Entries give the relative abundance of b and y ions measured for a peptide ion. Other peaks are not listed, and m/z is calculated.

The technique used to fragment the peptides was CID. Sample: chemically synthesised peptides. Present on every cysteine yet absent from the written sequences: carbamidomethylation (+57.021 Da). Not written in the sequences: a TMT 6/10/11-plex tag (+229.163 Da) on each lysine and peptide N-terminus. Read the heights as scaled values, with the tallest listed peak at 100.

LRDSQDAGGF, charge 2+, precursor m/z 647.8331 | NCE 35
[223.108,2] [y2]
[280.129,1] [y3]
[343.254,2] [b1]
[351.166,4] [y4]
[415.240,7] [b5^2+]
[466.193,3] [y5]
[472.754,100] [b6^2+]
[476.710,2] [y9^2+]
[499.355,2] [b2]
[508.272,13] [b7^2+]
[536.783,14] [b8^2+]
[565.294,30] [b9^2+]
[594.252,3] [y6]
[614.382,31] [b3]
[681.284,7] [y7]
[701.414,2] [b4]
[796.311,2] [y8]
[829.473,3] [b5]
[944.500,3] [b6]
[952.412,2] [y9]
[1015.537,2] [b7]
[1072.558,2] [b8]
[1129.580,1] [b9]

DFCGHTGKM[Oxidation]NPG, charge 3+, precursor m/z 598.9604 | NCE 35
[345.197,3] [b1]
[423.692,13] [b5^2+]
[474.216,11] [b6^2+]
[475.252,8] [y7^2+]
[492.266,1] [b2]
[502.727,4] [b7^2+]
[543.782,1] [y8^2+]
[572.293,100] [y9^2+]
[652.296,3] [b3]
[681.355,7] [b8^2+]
[709.318,8] [b4]
[725.842,1] [y11^2+]
[754.873,4] [b9^2+]
[811.895,6] [b10^2+]
[846.377,10] [b5]
[848.450,7] [y6]
[949.497,4] [y7]

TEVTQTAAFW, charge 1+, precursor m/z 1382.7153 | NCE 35
[460.260,16] [b2]
[559.329,20] [b3]
[660.377,14] [b4]
[788.435,31] [b5]
[889.483,34] [b6]
[960.520,51] [b7]
[1031.557,100] [b8]
[1178.625,51] [b9]

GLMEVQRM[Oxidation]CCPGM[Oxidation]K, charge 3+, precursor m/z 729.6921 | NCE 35
[376.276,33] [y1]
[650.795,33] [y8^2+]
[660.359,100] [b4]
[675.830,33] [b9^2+]
[677.385,67] [y4]
[714.825,67] [y9^2+]
[755.845,33] [b10^2+]
[759.427,33] [b5]
[764.359,67] [y10^2+]
[950.942,33] [y13^2+]

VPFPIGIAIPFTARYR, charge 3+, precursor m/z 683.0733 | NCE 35
[329.239,11] [b1]
[455.748,12] [y7^2+]
[512.290,4] [y8^2+]
[547.809,2] [y9^2+]
[573.360,7] [b3]
[632.862,2] [y11^2+]
[737.930,2] [y13^2+]
[783.497,3] [b5]
[811.464,1] [y14^2+]
[813.437,1] [y6]
[840.518,12] [b6]
[855.519,1] [b14^2+]
[859.991,100] [y15^2+]
[910.489,17] [y7]
[937.051,4] [b15^2+]
[953.602,2] [b7]
[1023.573,2] [y8]
[1024.639,5] [b8]
[1094.611,1] [y9]
[1137.723,3] [b9]

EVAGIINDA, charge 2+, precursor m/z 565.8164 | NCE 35
[205.082,4] [y2]
[319.125,20] [y3]
[359.213,2] [b1]
[432.209,40] [y4]
[458.281,9] [b2]
[529.318,10] [b3]
[545.293,2] [y5]
[586.340,3] [b4]
[602.314,3] [y6]
[673.352,5] [y7]
[699.424,100] [b5]
[812.508,52] [b6]
[926.551,11] [b7]